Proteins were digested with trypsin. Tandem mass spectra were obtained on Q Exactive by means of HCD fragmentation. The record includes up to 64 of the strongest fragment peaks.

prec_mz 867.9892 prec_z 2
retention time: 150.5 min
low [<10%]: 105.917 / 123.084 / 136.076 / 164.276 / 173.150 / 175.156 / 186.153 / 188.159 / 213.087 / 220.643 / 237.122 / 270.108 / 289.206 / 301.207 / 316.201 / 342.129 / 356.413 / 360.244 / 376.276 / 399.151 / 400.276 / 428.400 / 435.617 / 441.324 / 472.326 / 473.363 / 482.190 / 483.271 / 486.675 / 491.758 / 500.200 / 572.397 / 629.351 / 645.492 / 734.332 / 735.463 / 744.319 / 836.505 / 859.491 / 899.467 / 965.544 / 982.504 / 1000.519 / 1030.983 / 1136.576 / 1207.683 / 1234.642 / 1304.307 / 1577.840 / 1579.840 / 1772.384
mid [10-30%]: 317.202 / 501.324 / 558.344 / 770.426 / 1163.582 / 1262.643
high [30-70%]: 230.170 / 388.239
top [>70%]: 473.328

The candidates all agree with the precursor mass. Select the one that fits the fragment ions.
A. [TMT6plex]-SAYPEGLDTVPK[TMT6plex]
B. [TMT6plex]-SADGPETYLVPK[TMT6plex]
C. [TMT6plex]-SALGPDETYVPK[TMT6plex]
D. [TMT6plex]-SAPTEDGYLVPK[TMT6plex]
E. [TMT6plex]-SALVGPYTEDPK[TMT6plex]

Option C. Matched fragment ions of the b and y series: 7 for A, 7 for B, 17 for C, 7 for D and 7 for E.

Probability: 0.99
Labelled peaks:
  136.08 Imm-Y
  213.09 int(PD)
  230.17 tag ion
  270.11 int(GPD)
  289.21 a1
  317.20 b1
  342.13 int(PDE)
  360.24 a2
  376.28 y1
  388.24 b2
  399.15 int(GPDE)
  473.33 y2
  483.27 y6(2+)
  501.32 b3
  558.34 b4
  572.40 y3
  735.46 y4
  770.43 b6
  836.51 y5
  899.47 b7
  965.54 y6
  982.50 b8-18
  1000.52 b8
  1163.58 b9
  1234.64 y9
  1262.64 b10